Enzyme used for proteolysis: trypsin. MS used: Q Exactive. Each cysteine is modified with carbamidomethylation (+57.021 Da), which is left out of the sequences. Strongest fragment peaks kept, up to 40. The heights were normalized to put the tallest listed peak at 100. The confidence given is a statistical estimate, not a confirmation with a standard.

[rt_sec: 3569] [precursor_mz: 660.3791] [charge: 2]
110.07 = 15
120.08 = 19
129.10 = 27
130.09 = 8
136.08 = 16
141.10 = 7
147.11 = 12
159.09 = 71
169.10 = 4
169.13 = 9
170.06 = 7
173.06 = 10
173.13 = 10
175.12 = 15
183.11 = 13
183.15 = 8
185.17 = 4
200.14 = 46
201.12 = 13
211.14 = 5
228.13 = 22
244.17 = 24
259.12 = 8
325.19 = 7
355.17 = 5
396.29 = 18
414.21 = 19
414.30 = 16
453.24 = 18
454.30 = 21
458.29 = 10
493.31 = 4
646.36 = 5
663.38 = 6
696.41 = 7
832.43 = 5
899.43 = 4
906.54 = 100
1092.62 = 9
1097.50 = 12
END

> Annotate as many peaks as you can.
129.10 y1-H2O | 130.09 y1-NH3 | 147.11 y1 | 159.09 imm W | 183.15 int PL-CO | 200.14 a2 | 211.14 int PL | 228.13 b2 | 244.17 y2 | 325.19 int PLN | 414.21 b3 | 453.24 int PLNQ | 454.30 y4 | 663.38 int PLNQPL | 696.41 y6 | 906.54 y8 | 1092.62 y9

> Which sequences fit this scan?
NLWPLNQPLPK
Confidence in the match: 99%